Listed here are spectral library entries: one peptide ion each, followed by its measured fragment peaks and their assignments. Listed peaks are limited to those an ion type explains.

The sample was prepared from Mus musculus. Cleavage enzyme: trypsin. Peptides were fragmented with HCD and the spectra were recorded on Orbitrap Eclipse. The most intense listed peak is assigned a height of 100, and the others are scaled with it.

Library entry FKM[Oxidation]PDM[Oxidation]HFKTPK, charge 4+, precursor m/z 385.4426
{110.071, 16} = imm H; {120.080, 100} = imm F; {129.102, 91} = y1-H2O; {130.086, 17} = y1-NH3; {147.113, 16} = y1; {226.155, 11} = y2-H2O; {227.139, 4} = y2-NH3; {244.166, 31} = y2;
{276.170, 13} = b2; {327.204, 5} = y3-H2O; {345.214, 6} = y3; {359.207, 4} = b3-CH4SO; {478.257, 5} = y8-CH4SO++; {510.259, 4} = y8++; {526.780, 12} = y9-CH4SO++; {558.781, 6} = y9++;
{620.381, 6} = y5
Probability correct: 99%

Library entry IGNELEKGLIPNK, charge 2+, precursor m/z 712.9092
{129.102, 65} = y1-H2O; {130.086, 9} = y1-NH3; {143.118, 18} = a2; {147.112, 19} = y1; {212.103, 34} = int PN; {244.129, 8} = y2-NH3; {258.145, 8} = int EK; {261.155, 22} = y2;
{285.156, 6} = b3; {301.113, 10} = int GNE; {340.196, 7} = y3-H2O; {341.182, 19} = y3-NH3; {358.209, 100} = y3; {412.293, 9} = int KGLI; {414.199, 15} = b4; {641.396, 8} = y6;
{656.356, 15} = y12++; {769.502, 7} = y7; {824.412, 6} = b8-NH3; {841.438, 11} = b8; {898.540, 7} = y8; {926.524, 9} = a9; {954.525, 32} = b9; {1011.628, 11} = y9;
{1039.614, 6} = a10; {1067.607, 29} = b10
Probability correct: 99%